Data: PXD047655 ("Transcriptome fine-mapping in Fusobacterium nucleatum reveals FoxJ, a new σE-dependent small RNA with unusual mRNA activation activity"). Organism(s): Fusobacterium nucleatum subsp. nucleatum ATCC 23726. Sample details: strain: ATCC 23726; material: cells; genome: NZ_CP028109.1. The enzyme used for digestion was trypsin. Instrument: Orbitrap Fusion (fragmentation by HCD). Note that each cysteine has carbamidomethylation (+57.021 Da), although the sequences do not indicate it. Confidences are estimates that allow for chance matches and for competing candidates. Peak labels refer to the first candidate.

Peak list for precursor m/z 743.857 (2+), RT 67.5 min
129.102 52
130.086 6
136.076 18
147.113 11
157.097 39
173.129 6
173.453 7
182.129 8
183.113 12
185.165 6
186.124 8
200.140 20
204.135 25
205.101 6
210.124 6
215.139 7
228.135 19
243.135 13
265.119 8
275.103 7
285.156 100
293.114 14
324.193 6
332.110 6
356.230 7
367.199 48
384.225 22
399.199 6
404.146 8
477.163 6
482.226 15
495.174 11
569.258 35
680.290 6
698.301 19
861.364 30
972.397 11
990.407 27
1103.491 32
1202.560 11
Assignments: 285.156 [b3] | 129.102 [a2] | 367.199 [y3] | 157.097 [b2] | 569.258 [y5] | 1103.491 [y9] | 861.364 [y7] | 990.407 [y8] | 204.135 [y2] | 384.225 [b4] | 200.140 [int VQ-CO] | 228.135 [int VQ] | 698.301 [y6] | 136.076 [imm. Y] | 482.226 [y4] | 293.114 [int EY] | 243.135 [int IE] | 495.174 [int YESD] | 147.113 [y1] | 1202.560 [y10] | 972.397 [y8-H2O] | 265.119 [int EY-CO] | 186.124 [y2-H2O] | 356.230 [a4] | 275.103 [int EY-H2O] | 215.139 [int IE-CO] | 130.086 [y1-NH3] | 332.110 [int ESD] | 680.290 [y6-H2O]
Interpretation: GVQVIEYESDYGK
Posterior probability: 0.99
Theoretical neutral mass: 1485.6987 Da
Share of listed intensity explained: 89%
Source protein: Probable D-serine dehydratase (dsdA, Q8RFX6)
Location: 203-215
Organism: Fusobacterium nucleatum
Stretches of unproven order: G1-V2